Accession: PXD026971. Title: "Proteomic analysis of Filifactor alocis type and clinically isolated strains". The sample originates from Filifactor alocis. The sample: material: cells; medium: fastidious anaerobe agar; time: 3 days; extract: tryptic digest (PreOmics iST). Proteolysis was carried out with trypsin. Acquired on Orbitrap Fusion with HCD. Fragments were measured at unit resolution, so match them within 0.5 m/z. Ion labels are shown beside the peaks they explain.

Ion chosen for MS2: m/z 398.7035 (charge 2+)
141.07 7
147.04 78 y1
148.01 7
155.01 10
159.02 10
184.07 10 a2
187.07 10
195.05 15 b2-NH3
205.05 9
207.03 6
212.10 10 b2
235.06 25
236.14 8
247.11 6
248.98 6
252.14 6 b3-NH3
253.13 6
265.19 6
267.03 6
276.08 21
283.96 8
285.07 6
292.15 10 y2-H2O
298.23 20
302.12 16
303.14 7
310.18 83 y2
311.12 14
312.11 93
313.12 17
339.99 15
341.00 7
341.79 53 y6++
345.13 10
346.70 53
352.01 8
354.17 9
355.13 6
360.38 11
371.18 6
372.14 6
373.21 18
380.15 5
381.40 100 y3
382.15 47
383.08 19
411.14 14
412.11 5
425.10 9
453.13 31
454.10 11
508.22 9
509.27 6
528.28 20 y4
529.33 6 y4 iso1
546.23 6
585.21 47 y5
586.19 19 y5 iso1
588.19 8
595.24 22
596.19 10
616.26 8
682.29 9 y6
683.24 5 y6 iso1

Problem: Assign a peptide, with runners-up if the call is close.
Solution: NPGFAYK, probability 0.99

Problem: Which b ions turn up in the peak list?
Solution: b2.

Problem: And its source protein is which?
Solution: Amidohydrolase family protein (HMPREF0389_00790, D6GQ15), residues 67 to 73.

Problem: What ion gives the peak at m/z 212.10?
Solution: That peak, m/z 212.10, is b2: the first 2 residues (NP), charge 1+.

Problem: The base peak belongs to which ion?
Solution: m/z 381.40 is y3: the last 3 residues (AYK), charge 1+.